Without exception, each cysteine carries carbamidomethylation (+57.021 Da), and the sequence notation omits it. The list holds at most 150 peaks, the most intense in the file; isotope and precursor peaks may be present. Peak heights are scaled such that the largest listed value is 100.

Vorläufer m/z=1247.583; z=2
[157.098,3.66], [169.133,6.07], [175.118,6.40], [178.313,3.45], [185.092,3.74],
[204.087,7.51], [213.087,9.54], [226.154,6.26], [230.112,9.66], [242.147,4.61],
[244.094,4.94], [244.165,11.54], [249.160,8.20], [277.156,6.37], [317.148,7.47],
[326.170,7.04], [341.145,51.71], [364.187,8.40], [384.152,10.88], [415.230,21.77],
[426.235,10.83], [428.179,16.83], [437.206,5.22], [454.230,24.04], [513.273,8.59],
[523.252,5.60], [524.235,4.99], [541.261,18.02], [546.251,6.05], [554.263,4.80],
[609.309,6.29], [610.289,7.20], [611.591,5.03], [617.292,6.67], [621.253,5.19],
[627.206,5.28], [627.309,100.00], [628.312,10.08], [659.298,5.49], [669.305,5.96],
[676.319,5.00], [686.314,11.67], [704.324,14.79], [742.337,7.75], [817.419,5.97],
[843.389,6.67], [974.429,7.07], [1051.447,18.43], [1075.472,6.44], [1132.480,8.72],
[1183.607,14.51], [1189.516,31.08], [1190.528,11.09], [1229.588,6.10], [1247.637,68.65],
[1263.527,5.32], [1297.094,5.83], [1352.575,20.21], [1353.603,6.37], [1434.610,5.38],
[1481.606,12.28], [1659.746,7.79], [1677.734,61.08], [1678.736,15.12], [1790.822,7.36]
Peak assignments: int SP-CO (157.098) | int SP (185.092) | int PD (213.087) | y2-H2O (226.154) | int DQ (244.094) | y2 (244.165) | a2 (249.160) | b2 (277.156) | int PVE (326.170) | int PDQ (341.145) | b3 (364.187) | int PDGN (384.152) | y4 (415.230) | int SPDQ (428.179) | int PDQL (454.230) | y6-NH3 (610.289) | y6 (627.309) | y6 isotope (628.312) | b6-H2O (686.314) | b6 (704.324) | y7 (742.337) | b7 (817.419) | y8 (843.389) | y9 (974.429) | y10 (1075.472) | y11 (1132.480) | y12 (1189.516) | y12 isotope (1190.528) | y13 (1352.575) | y14 (1481.606) | y16-H2O (1659.746) | y16 (1677.734) | y16 isotope (1678.736) | y17 (1790.822)
Possible sequences:
* YISPDQLPVEYGGTMTDPDGNPK (confidence 0.99)
Modified residues: none | Backbone bonds with an ion: 15 of 22 | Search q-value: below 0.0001 | From protein: SEC14-like protein 2 isoform X1 (SEC14L2, A0A6J2BJI3) | Location: 234-256 | Species: Zalophus californianus | Neutral mass: 2493.151 Da | Order not fixed by the main ion series: Y1-I2, P4-Q6, P8-V9, P18-D19, G20-N21, P22-K23

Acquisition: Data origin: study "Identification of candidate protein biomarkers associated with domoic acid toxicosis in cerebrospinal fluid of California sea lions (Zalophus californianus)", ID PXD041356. The sample derives from Zalophus californianus. Sample details: material: cerebrospinal fluid; setting: stranded animals in rehabilitation, collected post-mortem. Proteolysis: trypsin. These spectra were measured on Orbitrap Fusion Lumos.